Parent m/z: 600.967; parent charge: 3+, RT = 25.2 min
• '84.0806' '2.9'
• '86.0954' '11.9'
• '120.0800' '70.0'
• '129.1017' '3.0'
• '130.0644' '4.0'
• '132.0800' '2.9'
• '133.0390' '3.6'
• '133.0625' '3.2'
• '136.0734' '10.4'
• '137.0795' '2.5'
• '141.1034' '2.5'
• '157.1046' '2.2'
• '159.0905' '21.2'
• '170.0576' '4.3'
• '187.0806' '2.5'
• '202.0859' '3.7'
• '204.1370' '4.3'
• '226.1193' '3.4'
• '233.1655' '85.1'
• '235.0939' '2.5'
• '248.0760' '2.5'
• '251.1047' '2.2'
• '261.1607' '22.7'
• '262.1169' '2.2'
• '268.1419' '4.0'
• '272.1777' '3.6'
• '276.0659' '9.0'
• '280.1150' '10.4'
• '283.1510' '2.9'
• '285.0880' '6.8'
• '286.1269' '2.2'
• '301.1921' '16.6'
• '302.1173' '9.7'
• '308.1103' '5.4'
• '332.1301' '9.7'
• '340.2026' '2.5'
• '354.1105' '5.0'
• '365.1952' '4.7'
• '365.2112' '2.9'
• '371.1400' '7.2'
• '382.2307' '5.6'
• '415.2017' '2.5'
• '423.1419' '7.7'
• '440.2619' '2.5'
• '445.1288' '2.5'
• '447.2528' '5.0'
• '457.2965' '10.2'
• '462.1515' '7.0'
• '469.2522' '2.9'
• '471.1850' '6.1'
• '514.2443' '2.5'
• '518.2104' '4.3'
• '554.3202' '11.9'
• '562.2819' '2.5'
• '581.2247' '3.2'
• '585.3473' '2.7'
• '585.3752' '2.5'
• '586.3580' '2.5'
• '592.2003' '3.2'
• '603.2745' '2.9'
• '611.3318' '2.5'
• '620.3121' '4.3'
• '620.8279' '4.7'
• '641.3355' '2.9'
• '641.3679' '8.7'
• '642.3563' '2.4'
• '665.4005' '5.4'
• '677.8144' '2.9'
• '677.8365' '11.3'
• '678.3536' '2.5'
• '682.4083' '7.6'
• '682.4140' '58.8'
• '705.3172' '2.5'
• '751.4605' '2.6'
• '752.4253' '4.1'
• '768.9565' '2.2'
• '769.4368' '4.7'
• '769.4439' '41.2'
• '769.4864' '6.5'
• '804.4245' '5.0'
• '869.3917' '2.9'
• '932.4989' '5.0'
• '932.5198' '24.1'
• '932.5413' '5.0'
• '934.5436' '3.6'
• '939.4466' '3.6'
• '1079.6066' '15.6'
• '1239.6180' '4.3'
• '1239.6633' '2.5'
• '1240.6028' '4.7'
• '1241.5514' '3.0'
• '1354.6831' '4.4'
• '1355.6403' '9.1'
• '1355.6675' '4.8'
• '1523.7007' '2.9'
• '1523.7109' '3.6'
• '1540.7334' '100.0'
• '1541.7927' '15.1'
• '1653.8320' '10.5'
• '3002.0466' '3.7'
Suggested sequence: FLWDC(+57.02)FYSPQRPGK
Certainty: 0.99
Other contenders: none in contention
Modified residues: carbamidomethylation on C5
Chemical formula: C85H117N21O21S
Bonds covered: 12 of 13
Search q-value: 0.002
Measured neutral mass: 1799.879 Da
Peak assignments:
84.0806  imm. K-NH3
86.0954  imm. L/I
120.0800  imm. F
129.1017  y1-H2O
136.0734  imm. Y
137.0795  imm. Y M+1
159.0905  imm. W
204.1370  y2
226.1193  int PQ
233.1655  a2
248.0760  int DC(+57.02)-CO
251.1047  int YS
261.1607  b2
276.0659  int DC(+57.02)
280.1150  int C(+57.02)F-CO
301.1921  y3
302.1173  int WD
308.1103  int C(+57.02)F
382.2307  int PQR
415.2017  int LWD
423.1419  int DC(+57.02)F
440.2619  y4-NH3
447.2528  b3
457.2965  y4
462.1515  int WDC(+57.02)
471.1850  int C(+57.02)FY
514.2443  y12^3+
562.2819  b4
585.3473  y5
620.3121  y10^2+
665.4005  y6-NH3
677.8144  y11^2+
682.4083  y6
751.4605  y7-H2O
752.4253  y7-NH3
769.4368  y7
869.3917  b6
932.4989  y8
1079.6066  y9
1239.6180  y10
1240.6028  y10 M+1
1354.6831  y11
1355.6675  y11 M+1
1523.7007  y12-NH3
1540.7334  y12
1653.8320  y13

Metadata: Origin (species): Schistosoma haematobium. Experimental condition: run type: fraction series; strain: Egyptian strain; extract: OFFGEL fraction, trypsin digest; fraction: 22. Cleavage enzyme: trypsin. For these measurements the instrument was TripleTOF 5600.